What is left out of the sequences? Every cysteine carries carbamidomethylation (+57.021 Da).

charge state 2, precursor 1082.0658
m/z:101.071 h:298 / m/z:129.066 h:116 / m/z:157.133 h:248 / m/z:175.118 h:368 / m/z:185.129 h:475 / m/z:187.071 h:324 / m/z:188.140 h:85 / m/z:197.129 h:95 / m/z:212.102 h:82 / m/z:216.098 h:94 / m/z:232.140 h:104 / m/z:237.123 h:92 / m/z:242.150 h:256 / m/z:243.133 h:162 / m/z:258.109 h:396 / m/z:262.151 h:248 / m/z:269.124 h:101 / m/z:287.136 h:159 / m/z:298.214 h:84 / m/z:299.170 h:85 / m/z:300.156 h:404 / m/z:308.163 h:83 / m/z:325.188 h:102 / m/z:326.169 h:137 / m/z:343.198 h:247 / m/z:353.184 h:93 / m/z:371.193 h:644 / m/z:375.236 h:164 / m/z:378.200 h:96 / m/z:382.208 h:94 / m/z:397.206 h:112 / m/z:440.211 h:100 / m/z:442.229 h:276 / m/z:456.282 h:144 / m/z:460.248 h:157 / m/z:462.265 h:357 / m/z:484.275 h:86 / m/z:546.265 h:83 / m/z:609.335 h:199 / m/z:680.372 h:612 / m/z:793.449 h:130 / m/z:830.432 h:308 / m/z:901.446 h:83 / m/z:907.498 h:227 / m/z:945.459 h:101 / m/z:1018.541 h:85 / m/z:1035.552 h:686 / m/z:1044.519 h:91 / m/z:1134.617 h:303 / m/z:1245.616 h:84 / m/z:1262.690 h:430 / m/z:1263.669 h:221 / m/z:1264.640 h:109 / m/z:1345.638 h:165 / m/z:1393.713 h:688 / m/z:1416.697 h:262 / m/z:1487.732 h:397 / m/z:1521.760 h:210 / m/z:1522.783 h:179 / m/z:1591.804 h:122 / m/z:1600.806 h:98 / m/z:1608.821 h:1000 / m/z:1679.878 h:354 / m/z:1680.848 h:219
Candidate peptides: {"LAGELASQMQVQNIAFSLSR": "99%"}
Calculated mass: 2162.1154 Da
Mass error: +0.8 ppm
Intensity explained: 73%
Bonds covered: 18 of 19
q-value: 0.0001
Source protein: DUF541 domain-containing protein (H16_A2977, Q0K7G8)
Protein's organism: Cupriavidus necator
Stretches of unproven order: L1-A2
What each peak is: 101.071 = imm(Q) | 129.066 = internal AG | 157.133 = a2+ | 175.118 = y1+ | 185.129 = b2+ | 187.071 = internal GE | 216.098 = internal SQ | 242.150 = b3+ | 243.133 = internal EL | 258.109 = internal AGE | 262.151 = y2+ | 269.124 = internal ASQ-H2O | 287.136 = internal ASQ | 299.170 = internal NIA | 300.156 = internal GEL | 343.198 = a4+ | 353.184 = b4-H2O+ | 371.193 = b4+ | 375.236 = y3+ | 456.282 = a5+ | 462.265 = y4+ | 484.275 = b5+ | 609.335 = y5+ | 680.372 = y6+ | 793.449 = y7+ | 901.446 = b9+ | 907.498 = y8+ | 1018.541 = y9-NH3+ | 1035.552 = y9+ | 1134.617 = y10+ | 1262.690 = y11+ | 1393.713 = y12+ | 1521.760 = y13+ | 1591.804 = y14-NH3+ | 1608.821 = y14+ | 1679.878 = y15+

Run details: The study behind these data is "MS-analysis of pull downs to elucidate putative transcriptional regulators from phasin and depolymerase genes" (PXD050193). The analysed material came from Cupriavidus necator H16. Protease used: trypsin. Data acquired on Q Exactive HF. Peaks come from MaxQuant's processed lists, in which most multiply charged fragments are given as 1+.